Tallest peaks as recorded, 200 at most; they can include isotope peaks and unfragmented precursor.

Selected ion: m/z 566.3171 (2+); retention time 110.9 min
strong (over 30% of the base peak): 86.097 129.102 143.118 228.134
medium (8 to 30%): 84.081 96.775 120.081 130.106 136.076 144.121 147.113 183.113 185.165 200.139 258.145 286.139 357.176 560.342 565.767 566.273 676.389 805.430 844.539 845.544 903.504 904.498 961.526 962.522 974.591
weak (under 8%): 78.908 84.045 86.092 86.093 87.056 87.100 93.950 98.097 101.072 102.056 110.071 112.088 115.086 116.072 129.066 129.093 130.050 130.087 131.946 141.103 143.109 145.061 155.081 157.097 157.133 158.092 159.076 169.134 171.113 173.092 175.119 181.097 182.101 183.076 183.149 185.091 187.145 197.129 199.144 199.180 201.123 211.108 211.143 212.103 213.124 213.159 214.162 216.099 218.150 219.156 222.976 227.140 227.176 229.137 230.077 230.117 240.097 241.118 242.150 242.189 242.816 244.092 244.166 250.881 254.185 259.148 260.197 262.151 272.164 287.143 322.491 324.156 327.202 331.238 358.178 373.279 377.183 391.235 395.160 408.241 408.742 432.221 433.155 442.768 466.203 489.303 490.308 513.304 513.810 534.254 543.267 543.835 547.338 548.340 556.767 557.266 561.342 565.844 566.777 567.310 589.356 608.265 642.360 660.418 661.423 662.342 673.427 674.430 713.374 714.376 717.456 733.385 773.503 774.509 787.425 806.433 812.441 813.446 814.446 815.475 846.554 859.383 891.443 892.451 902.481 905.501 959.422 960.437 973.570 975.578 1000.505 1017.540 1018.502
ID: (+57.02)-LGVESSEIIK
How sure: 85%
Modifications: carbamidomethylation on the N-terminus
Chemical formula: C49H86N12O18
Theoretical neutral mass: 1130.6183 Da
Error: +1.2 ppm
Explained intensity: 50%
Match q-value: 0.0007
Order not fixed by the main ion series: S6-E7
Peak labels: 84.05 Imm-E-H2O; 84.08 Imm-K-NH3; 86.10 Imm-L/I; 87.10 Imm-L/I 13C; 102.06 Imm-E; 129.10 y1-H2O; 130.09 y1-NH3; 130.11 y1-H2O 13C; 143.12 a1; 144.12 a1 13C; 147.11 y1; 171.11 b1; 200.14 a2; 228.13 b2; 229.14 b2 13C; 260.20 y2; 286.14 GVE internal; 287.14 GVE internal 13C; 327.20 b3; 373.28 y3; 433.16 ESSE internal; 589.36 y5; 676.39 y6; 787.43 y7-H2O; 805.43 y7; 806.43 y7 13C; 904.50 y8; 905.50 y8 13C; 961.53 y9; 962.52 y9 13C

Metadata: Peptides were generated by digestion with trypsin. Fragmentation was carried out by HCD, with Q Exactive as the instrument.